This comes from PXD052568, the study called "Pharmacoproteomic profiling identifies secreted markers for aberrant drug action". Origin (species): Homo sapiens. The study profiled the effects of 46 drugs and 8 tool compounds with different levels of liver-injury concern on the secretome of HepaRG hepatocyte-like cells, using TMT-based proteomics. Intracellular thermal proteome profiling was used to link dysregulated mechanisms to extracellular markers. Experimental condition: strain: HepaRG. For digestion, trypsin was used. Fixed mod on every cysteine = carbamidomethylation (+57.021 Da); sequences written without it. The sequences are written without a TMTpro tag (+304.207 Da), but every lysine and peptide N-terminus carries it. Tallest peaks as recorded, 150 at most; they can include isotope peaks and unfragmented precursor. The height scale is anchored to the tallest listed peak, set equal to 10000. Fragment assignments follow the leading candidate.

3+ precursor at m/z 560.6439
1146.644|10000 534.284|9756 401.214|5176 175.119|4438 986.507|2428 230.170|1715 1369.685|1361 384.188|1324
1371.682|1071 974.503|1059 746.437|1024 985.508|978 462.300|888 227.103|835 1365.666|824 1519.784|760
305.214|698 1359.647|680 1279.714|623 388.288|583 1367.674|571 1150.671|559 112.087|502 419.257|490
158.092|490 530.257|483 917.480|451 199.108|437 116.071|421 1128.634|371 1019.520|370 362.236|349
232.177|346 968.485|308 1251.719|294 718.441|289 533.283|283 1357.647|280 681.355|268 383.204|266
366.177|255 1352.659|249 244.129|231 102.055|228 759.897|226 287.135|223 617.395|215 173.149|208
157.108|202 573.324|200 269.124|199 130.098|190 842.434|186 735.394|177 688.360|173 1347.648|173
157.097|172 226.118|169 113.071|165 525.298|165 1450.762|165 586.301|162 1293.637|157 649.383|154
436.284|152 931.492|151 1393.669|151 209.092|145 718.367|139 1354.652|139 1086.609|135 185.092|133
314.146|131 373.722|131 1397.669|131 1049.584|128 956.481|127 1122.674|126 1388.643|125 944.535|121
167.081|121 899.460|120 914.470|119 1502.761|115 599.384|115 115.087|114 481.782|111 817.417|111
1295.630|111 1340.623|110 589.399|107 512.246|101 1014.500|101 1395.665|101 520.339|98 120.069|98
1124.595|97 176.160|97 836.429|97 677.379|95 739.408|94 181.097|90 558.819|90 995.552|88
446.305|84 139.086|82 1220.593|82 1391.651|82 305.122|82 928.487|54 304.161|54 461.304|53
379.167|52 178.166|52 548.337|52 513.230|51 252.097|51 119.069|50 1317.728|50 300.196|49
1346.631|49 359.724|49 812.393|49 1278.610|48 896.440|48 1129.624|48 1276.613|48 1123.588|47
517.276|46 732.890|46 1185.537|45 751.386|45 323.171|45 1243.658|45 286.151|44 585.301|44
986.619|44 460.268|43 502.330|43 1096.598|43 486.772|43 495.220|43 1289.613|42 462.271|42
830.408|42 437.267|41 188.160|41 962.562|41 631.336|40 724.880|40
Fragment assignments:
175.119	y1
304.161	y2
401.214	y3
530.257	y4
962.562	y5
481.782	y5^2
1049.584	y6
525.298	y6^2
1146.644	y7
362.236	b1
419.257	b2
534.284	b3
631.336	b4
718.367	b5
1150.671	b6
1279.714	b7
157.108	y1-H2O
158.092	y1-NH3
286.151	y2-H2O
287.135	y2-NH3
383.204	y3-H2O
384.188	y3-NH3
512.246	y4-H2O
513.230	y4-NH3
1128.634	y7-H2O
1129.624	y7-NH3
1243.658	y8-H2O
1122.674	a6
1251.719	a7
157.097	internal-PS-CO
167.081	internal-PS-H2O
185.092	internal-PS
199.108	internal-EP-CO
209.092	internal-EP-H2O
227.103	internal-EP
502.330	internal-SK-H2O
520.339	internal-SK
599.384	internal-PSK-H2O
617.395	internal-PSK
649.383	internal-SKE
746.437	internal-PSKE
102.055	imm E
112.087	imm R-NH3
305.214	tag ion
Plausible peptides:
* GGDPSKEPER (confidence 99%)
Calculated mass: 1678.9135 Da; Mass error: -2.2 ppm; Bonds covered: 9 of 9; Taxon: Homo sapiens; Residues whose order the peaks leave open: none